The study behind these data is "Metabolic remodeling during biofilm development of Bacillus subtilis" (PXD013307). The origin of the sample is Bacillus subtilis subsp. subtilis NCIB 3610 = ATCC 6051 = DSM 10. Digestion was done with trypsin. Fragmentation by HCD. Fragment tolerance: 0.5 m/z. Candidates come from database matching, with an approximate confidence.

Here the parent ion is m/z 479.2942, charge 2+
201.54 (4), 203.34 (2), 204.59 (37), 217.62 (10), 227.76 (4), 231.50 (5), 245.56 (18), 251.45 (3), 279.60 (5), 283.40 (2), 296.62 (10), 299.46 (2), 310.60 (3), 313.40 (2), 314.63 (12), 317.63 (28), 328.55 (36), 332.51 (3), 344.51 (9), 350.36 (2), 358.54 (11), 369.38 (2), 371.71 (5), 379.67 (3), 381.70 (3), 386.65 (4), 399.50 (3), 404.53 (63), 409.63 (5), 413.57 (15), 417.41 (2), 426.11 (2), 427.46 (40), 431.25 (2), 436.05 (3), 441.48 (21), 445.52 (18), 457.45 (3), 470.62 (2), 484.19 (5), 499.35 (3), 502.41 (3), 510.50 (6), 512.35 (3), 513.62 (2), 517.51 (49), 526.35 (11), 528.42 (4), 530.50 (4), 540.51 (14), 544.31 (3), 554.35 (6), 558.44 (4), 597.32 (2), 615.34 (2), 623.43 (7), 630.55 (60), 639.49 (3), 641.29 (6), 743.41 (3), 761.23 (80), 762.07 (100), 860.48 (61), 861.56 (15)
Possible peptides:
- PVMLISIGK - 80%
- PVMLLSIGK - 20%
Observed mass: 956.574 Da
Peak annotations for the first candidate:
404.53	y4
860.48	y8
630.55	y6
517.51	y5
204.59	y2
328.55	b3
317.63	y3
441.48	b4
861.56	y8 iso1
623.43	b6-18